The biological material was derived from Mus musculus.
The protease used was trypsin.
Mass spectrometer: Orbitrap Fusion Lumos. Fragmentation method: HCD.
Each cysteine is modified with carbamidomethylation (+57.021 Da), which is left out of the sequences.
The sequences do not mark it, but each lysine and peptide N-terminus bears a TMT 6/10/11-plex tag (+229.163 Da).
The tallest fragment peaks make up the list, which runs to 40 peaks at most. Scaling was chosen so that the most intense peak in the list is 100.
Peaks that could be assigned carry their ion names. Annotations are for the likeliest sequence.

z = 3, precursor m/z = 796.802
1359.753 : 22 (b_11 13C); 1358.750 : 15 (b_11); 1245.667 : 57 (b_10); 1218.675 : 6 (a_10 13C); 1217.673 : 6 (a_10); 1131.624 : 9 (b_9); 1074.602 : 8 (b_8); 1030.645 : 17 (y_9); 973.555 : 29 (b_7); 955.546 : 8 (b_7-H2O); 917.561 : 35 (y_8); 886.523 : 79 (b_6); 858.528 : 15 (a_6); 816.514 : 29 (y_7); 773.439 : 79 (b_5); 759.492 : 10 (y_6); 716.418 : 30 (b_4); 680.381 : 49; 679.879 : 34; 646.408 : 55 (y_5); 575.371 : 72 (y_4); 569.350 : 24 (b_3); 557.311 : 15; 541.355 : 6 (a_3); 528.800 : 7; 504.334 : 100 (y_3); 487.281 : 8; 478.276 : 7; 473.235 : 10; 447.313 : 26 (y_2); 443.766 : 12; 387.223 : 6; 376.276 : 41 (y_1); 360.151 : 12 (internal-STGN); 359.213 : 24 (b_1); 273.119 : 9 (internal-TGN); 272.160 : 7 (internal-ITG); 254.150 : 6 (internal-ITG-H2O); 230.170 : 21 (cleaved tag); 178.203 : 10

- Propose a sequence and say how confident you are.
  1. EPLFGISTGNIITGLAAGAK	99%

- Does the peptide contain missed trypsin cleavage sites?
  Count: 0.

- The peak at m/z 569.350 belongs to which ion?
  At m/z 569.350: b_3, corresponding to the first 3 residues (EPL), charge 1+.